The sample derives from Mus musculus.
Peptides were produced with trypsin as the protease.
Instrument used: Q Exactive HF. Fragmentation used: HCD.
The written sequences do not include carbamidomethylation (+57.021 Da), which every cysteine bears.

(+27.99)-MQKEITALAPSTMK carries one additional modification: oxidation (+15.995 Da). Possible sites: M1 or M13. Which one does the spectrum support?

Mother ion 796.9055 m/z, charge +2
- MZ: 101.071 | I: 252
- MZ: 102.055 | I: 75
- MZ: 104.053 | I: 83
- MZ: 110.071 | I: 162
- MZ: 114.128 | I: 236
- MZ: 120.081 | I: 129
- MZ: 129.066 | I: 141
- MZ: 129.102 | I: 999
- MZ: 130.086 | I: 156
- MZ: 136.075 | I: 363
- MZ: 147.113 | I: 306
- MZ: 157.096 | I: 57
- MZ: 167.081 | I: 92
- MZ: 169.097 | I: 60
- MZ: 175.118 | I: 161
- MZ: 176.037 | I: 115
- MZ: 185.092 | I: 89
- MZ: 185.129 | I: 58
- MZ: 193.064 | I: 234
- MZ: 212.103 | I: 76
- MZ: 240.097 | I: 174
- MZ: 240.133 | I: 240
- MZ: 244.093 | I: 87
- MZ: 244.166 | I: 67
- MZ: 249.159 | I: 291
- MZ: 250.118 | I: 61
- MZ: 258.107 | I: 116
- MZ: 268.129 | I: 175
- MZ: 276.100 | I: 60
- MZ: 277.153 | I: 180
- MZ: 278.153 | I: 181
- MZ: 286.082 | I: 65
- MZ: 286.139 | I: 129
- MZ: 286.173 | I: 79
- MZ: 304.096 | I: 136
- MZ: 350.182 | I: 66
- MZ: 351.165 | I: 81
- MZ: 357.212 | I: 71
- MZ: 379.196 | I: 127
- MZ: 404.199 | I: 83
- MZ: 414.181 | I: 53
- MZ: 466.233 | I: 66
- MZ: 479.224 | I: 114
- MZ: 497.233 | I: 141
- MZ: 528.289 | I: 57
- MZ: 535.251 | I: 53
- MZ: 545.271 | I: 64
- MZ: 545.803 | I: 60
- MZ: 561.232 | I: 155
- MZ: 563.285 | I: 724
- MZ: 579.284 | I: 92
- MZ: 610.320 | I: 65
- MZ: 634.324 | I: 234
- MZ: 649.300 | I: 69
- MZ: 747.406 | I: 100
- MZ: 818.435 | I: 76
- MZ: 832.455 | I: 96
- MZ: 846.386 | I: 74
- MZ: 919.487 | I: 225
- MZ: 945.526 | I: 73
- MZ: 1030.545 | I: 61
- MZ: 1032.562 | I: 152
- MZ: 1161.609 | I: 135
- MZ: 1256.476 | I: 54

Fits M1, not M13: y5 at 563.285, y6 at 634.324 and y9 at 919.487. The site turns out to be M1: (+27.99)-M(+15.99)QKEITALAPSTMK.

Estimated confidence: very likely, 90%
Peak annotations: y1 +K = 147.113, y2 +M = 278.153, y3 +T = 379.196, y4 +S = 466.233, y5 +P = 563.285, y6 +A = 634.324, y7 +L = 747.406, y8 +A = 818.435, y9 +T = 919.487, y10 +I = 1032.562, y11 +E = 1161.609, b1 +(+27.99)-M(+15.99) = 176.037, b2 +Q = 304.096, b4 +KE = 561.232, y1-H2O = 129.102, y1-NH3 = 130.086, y5-H2O = 545.271, b2-CH4SO = 240.097, b2-H2O = 286.082, b3-H2O = 414.181, b4-CH4SO = 497.233, b5-CH4SO = 610.320, a2 = 276.100, a3 = 404.199, int. PST-H2O = 268.129, int. PST = 286.139, int. ITA = 286.173, int. TALA = 357.212, imm. Q = 101.071, imm. E = 102.055, imm. M = 104.053